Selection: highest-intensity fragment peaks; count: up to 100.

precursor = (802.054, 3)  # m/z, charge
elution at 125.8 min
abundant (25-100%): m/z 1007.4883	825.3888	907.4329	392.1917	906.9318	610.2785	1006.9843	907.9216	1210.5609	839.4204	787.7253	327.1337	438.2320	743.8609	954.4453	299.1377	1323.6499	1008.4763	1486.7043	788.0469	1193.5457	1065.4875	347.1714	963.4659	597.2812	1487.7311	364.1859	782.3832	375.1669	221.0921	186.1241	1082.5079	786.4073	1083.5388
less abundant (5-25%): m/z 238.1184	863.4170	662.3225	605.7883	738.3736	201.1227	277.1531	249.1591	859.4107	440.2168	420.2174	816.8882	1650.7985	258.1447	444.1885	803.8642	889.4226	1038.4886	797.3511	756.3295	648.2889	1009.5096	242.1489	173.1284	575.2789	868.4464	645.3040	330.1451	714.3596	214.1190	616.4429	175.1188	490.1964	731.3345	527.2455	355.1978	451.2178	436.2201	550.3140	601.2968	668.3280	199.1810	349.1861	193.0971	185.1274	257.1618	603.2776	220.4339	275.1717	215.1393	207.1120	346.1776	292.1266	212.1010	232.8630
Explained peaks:
y_2 +QK 275.1717
y_3 +Y 438.2320
y_5 +GD 610.2785
y_6 +K 738.3736
y_7 +T 839.4204
y_7 2+ 420.2174
y_8 +D 954.4453
y_9 +Q 1082.5079
y_10 +Q 1210.5609
y_10 2+ 605.7883
y_11 +I 1323.6499
y_11 2+ 662.3225
y_12 +Y 1486.7043
y_12 2+ 743.8609
y_13 2+ +Y 825.3888
y_14 2+ +Y 906.9318
y_15 2+ +L 963.4659
y_16 2+ +S 1006.9843
b_3 +(carb)-YGK 392.1917
b_17 2+ 1065.4875
y_2-H2O 257.1618
y_2-NH3 258.1447
y_10-NH3 1193.5457
y_10-NH3 2+ 597.2812
y_13-NH3 2+ 816.8882
b_3-NH3 375.1669
b_5-NH3 575.2789
b_14-NH3 2+ 889.4226
SL-CO internal 173.1284
GK internal 186.1241
SL internal 201.1227
IQ internal 242.1489
LY-CO internal 249.1591
LY internal 277.1531
YQ internal 292.1266
YY-CO internal 299.1377
YY internal 327.1337
SLY-H2O internal 346.1776
SLY internal 364.1859
LYY internal 440.2168
YYY internal 490.1964
SLYY internal 527.2455
LYYY internal 603.2776
y_14 2+ M+1 907.4329
y_16 2+ M+1 1007.4883
Top hit: (carb)-YGKSLYYYIQQDTKGDYQK - 95%
Modified residues: carbamylation on the N-terminus
Calculated monoisotopic mass: 2403.1383 Da
Bond coverage: 14 of 18

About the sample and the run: This one is from Homo sapiens. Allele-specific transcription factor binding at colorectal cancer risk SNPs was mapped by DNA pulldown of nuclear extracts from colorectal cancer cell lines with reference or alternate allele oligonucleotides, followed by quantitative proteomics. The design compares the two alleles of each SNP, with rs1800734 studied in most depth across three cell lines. Proteins were proteolysed with trypsin. The data were collected using HCD fragmentation.